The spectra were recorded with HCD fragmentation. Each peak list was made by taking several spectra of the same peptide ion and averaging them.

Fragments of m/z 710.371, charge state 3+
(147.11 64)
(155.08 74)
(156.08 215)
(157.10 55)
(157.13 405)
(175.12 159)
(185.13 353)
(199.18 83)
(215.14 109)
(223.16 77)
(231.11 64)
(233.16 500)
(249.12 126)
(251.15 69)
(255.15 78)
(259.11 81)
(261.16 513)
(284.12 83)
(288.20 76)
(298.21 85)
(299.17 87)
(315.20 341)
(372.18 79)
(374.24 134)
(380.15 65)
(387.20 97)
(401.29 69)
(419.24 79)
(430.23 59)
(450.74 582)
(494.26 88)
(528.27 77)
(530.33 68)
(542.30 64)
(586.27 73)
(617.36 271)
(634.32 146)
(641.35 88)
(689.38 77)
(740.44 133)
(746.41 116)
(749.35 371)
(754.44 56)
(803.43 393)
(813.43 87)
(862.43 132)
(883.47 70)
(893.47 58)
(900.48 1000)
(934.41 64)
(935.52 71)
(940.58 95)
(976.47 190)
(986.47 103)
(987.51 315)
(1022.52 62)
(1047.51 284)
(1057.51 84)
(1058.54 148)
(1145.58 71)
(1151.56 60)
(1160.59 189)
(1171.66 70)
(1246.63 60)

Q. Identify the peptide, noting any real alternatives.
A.
#1 ALIN(+0.98)DLLETSASPGESEILR 99%

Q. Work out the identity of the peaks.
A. 155.08 (int. PG), 157.13 (a2), 175.12 (y1), 185.13 (b2), 284.12 (int. PGE), 288.20 (y2), 298.21 (b3), 401.29 (y3), 450.74 (y8^2+), 494.26 (y9^2+), 528.27 (b5), 530.33 (y4), 617.36 (y5), 641.35 (b6), 746.41 (y6), 754.44 (b7), 803.43 (y7), 883.47 (b8), 900.48 (y8), 987.51 (y9), 1058.54 (y10), 1145.58 (y11), 1246.63 (y12)

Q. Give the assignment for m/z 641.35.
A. The ion b6 accounts for m/z 641.35: the first 6 residues (ALINDL), charge 1+.

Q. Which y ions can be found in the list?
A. y1, y2, y3, y4, y5, y6, y7, y8, y9, y10, y11 and y12.

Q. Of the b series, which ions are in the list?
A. b2, b3, b5, b6, b7 and b8.

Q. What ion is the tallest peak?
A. At m/z 900.48: y8, corresponding to the last 8 residues (PGESEILR), charge 1+.